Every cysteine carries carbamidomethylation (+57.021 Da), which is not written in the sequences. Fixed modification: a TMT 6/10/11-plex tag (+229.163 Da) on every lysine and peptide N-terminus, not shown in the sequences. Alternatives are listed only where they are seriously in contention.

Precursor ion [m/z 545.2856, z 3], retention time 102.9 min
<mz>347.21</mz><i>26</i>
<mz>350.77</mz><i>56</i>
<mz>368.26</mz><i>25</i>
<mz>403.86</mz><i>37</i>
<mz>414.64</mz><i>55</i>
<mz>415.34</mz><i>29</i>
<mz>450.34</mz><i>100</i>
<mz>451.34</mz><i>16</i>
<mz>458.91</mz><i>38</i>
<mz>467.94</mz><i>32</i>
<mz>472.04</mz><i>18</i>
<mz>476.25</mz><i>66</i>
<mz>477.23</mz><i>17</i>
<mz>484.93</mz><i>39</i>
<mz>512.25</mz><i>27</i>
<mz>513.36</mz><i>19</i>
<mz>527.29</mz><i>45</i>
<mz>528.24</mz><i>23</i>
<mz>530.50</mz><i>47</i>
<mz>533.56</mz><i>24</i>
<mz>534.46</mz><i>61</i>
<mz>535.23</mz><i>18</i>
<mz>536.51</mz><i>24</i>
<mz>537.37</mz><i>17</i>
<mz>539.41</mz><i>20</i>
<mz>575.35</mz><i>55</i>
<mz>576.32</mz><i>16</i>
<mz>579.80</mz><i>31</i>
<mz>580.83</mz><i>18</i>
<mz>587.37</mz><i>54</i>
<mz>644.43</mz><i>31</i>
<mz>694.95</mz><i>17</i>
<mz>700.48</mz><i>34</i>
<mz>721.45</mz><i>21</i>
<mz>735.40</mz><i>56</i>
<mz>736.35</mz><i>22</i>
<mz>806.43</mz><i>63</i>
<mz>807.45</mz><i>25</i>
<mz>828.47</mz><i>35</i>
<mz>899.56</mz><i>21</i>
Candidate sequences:
1. VEELQACVETAR (confident, 99%)
PTMs: only the fixed ones; Calculated monoisotopic mass: 1632.8344 Da; Mass error: +0.3 ppm; Share of listed intensity explained: 62%; Bonds covered: 8 of 11; Source protein: Nuclear mitotic apparatus protein 1 (NUMA1, Q14980); Precursor neutral mass: 1632.835 Da
Annotated peaks: 347.21 y3+; 368.26 y6++; 403.86 y7++; 450.34 b6++; 467.94 y8++; 476.25 y4+; 477.23 y4+ 13C; 530.50 b7++; 539.41 prec-H2O+++; 575.35 y5+; 576.32 y5+ 13C; 579.80 b8++; 587.37 b3+; 644.43 b9++; 694.95 b10++; 700.48 b4+; 721.45 b11-H2O++; 735.40 y6+; 736.35 y6+ 13C; 806.43 y7+; 807.45 y7+ 13C; 828.47 b5+; 899.56 b6+

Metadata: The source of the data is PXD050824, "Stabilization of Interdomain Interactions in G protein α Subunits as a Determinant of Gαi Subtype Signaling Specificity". Sample origin: Homo sapiens. Protein digestion was performed with trypsin. The fragmentation method was CID, and the measurements were made on Orbitrap Fusion. Fragments were measured at unit resolution, so match them within 0.5 m/z.